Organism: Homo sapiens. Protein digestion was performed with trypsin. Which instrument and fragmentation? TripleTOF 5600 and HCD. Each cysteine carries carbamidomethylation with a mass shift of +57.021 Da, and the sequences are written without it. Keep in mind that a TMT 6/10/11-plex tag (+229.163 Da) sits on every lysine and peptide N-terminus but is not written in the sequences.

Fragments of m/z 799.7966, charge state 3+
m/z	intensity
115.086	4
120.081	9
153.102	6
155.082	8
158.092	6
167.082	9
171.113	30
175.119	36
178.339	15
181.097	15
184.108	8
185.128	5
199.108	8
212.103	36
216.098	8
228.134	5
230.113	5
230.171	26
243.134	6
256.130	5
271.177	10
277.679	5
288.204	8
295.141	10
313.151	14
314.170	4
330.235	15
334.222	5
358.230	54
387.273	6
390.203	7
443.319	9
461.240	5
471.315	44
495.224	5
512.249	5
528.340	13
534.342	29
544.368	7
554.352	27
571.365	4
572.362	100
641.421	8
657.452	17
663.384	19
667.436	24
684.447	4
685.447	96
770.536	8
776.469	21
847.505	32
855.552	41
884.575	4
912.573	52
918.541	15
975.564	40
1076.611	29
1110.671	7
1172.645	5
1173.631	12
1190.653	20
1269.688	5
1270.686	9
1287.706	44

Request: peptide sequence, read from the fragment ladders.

The neutral mass is 2396.368 Da for the 3+ precursor at m/z 799.7966.

Stepping through the y ions from the C-terminus, beginning from water plus a proton (19.018):
y1 175.119: +156.101 = R
y2 288.204: +113.085 = L/I
y3 387.273: +99.069 = V
y4 534.342: +147.069 = F
y5 663.384: +129.042 = E
y6 776.469: +113.085 = L/I
y7 847.505: +71.036 = A
y8 918.541: +71.036 = A
y9 975.564: +57.023 = G
y10 1076.611: +101.047 = T
y11 1190.653: +114.042 = N
y12 1287.706: +97.053 = P
The last y ion falls 1109.67 short of MH+, which corresponds to an unassigned stretch

With a proton (1.007) as the starting point, the b ladder from the N-terminus reads:
b1 358.230: +357.223 = Q with the terminal +229.16
b2 471.315: +113.085 = L/I
b3 572.362: +101.047 = T
b4 685.447: +113.085 = L/I
b6 855.552: +170.105 = a gap, perhaps A + V, or G + L/I
b7 912.573: +57.021 = G
b9 1110.671: +198.098 = a gap, perhaps P + T

So far the sequence reads QLTL(170.105 Da)G(198.098 Da)PNTGAALEFVLR, with masses in place of the unread parts. Mass does not tell L from I, so L stands for either.

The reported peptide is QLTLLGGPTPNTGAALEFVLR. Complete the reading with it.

The gap of 170.105 is LG, calculated 170.106.
The gap of 198.098 is PT, calculated 198.100.
The peptide's calculated mass is 2396.363 Da.

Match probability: 99%
Annotation: Imm-F 120.08; int. GP 155.08; y1-NH3 158.09; int. LG 171.11; y1 175.12; int. PT-H2O 181.10; int. PN-CO 184.11; int. AL 185.13; int. PT 199.11; int. PN 212.10; int. NT 216.10; int. LGG 228.13; int. TGA 230.11; tag ion 230.17; int. LE 243.13; int. GPT 256.13; y2-NH3 271.18; y2 288.20; int. TPN-H2O 295.14; int. TPN 313.15; int. ALE 314.17; a1 330.24; b1 358.23; y3 387.27; int. LEF 390.20; a2 443.32; int. ALEF 461.24; b2 471.32; int. PNTGAA 512.25; y4 534.34; a3 544.37; b3-H2O 554.35; b3 572.36; a4 657.45; y5 663.38; b4-H2O 667.44; b4 685.45; y6 776.47; y7 847.51; b6 855.55; a7 884.58; b7 912.57; y8 918.54; y9 975.56; y10 1076.61; b9 1110.67; y11-H2O 1172.65; y11-NH3 1173.63; y11 1190.65; y12-H2O 1269.69; y12-NH3 1270.69; y12 1287.71